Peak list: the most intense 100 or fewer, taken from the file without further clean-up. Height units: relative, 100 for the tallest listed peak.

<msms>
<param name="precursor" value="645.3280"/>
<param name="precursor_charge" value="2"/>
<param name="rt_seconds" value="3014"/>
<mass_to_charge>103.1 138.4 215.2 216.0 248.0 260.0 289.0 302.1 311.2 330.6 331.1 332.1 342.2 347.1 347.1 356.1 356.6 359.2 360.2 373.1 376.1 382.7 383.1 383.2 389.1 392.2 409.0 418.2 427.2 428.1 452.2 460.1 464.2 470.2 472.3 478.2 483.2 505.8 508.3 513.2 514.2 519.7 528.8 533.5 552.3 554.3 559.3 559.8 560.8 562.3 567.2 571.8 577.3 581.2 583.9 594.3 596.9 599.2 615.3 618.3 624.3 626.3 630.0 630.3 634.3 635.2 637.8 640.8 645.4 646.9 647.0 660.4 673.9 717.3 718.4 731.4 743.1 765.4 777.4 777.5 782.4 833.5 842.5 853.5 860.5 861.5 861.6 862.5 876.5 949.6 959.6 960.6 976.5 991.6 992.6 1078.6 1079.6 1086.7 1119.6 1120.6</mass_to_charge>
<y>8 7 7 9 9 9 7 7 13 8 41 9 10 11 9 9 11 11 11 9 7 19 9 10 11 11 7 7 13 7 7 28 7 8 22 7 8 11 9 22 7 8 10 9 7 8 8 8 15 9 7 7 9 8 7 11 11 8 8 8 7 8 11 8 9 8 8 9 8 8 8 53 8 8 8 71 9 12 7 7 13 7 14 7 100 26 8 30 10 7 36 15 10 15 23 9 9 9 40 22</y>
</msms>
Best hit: AVC(+57.02)VEAGMIALR, 0.90
Modified residues: carbamidomethylation on C3
Formula: C54H96N16O16S2
Calculated monoisotopic mass: 1288.6632 Da
Explained intensity: 36%
Residues whose order the peaks leave open: A1-V2, G7-M8, A10-R12
Peak assignments:
mz,ion
331.1,b3+
342.2,y3-NH3+
359.2,y3+
472.3,y4+
559.3,b5+
630.3,b6+
660.4,y6+
731.4,y7+
842.5,y8-H2O+
860.5,y8+
861.5,y8+ iso1
959.6,y9+
960.6,y9+ iso1
1119.6,y10+
1120.6,y10+ iso1

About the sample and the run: Origin (species): Homo sapiens. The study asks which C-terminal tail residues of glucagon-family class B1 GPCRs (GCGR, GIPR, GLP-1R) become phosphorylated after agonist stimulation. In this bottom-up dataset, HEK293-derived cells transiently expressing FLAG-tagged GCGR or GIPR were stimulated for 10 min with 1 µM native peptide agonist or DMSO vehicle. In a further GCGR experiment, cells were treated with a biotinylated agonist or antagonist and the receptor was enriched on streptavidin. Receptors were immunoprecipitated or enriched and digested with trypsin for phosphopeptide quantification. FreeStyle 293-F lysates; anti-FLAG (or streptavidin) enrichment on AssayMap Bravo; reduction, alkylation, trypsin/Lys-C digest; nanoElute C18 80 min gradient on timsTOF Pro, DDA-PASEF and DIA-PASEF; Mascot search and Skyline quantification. Experimental condition: strain: FreeStyle 293-F; material: cells; treatment: vehicle (DMSO); time: 10 min. Proteins were cut into peptides with trypsin. MS2 resolution: low (0.5 m/z tolerance).